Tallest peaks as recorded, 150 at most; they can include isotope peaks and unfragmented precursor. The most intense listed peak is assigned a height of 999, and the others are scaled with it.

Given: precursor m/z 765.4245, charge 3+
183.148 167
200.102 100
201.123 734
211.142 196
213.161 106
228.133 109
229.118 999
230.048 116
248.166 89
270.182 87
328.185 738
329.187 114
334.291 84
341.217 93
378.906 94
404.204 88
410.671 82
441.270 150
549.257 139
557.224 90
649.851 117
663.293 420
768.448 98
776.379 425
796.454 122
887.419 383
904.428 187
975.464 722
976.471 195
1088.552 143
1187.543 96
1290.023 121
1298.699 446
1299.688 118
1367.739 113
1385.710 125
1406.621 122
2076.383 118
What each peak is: 549.257 (y5), 663.293 (y6), 776.379 (y7), 904.428 (y8), 975.464 (y9), 1088.552 (y10), 1298.699 (y12), 649.851 (y12++), 1385.710 (y13), 229.118 (b2), 328.185 (b3), 441.270 (b4), 796.454 (b8), 887.419 (y8-NH3), 1367.739 (y13-H2O), 201.123 (a2), 183.148 (int. PL-CO), 200.102 (int. QA), 211.142 (int. PL), 213.161 (int. LV), 228.133 (int. LN), 270.182 (int. GVL), 341.217 (int. VLQ), 329.187 (b3 13C), 976.471 (y9 13C)
Assignment: DLVLQAGVLSPLLAQLNDSEAK (0.99)
Formula: C101H172N26O34
Theoretical neutral mass: 2293.2529 Da
Neutral mass: 2293.252 Da
Order not fixed by the main ion series: D1-L2, Q5-V8, P11-L12, D18-K22

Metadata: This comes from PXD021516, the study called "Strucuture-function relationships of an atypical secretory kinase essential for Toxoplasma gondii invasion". Sampled organism(s): Toxoplasma gondii GT1. The sample was digested using trypsin. These spectra were measured on Q Exactive Plus.